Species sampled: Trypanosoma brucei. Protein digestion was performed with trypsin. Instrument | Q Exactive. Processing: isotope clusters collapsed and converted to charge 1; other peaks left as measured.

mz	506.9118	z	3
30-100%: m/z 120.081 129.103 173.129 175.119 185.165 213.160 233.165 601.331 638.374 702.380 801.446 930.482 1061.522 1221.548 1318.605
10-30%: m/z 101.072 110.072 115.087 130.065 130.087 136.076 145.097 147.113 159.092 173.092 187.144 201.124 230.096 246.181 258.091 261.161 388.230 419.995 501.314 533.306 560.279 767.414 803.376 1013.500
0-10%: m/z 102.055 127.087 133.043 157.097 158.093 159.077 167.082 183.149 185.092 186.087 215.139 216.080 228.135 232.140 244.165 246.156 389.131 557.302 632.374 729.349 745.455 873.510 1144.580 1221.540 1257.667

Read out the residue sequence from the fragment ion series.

Precursor (3+) at m/z 506.9118: neutral mass 1517.714 Da.

For the y series, read from the C-terminus and start from water plus a proton (19.018):
y1 175.119: +156.101 = R
y3 388.230: +213.111 = perhaps G + R, or N + V (order unknown)
y4 501.314: +113.084 = L/I
y5 638.374: +137.060 = H
y6 767.414: +129.040 = E
y7 930.482: +163.068 = Y
y8 1061.522: +131.040 = M
y9 1221.548: +160.026 = C(+57.02)
y10 1318.605: +97.057 = P
The gap from the last y ion to the whole peptide (MH+) is 200.12, which corresponds to perhaps L/I + S, or T + V (order unknown)

These singly charged ions give only part of the sequence: [200.12 Da]PC[+57.0215]MYEHL[213.111 Da]R. L = Leu or Ile.

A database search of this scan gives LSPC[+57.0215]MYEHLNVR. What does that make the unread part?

200.12: LS, 200.116 by calculation
213.111: NV, 213.111 by calculation
Whole peptide: calculated 1517.712 Da, measured 1517.714.

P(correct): 0.99
Ions assigned: 1318.61 (y10); 1221.55 (y9); 175.12 (y1); 930.48 (y7); 173.13 (a2); 1061.52 (y8); 638.37 (y5); 201.12 (b2); 136.08 (immonium Y); 110.07 (immonium H); 501.31 (y4); 767.41 (y6); 388.23 (y3); 389.13 (internal-PC[+57.0215]M); 102.06 (immonium E); 133.04 (immonium C(cam)); 158.09 (y1-NH3)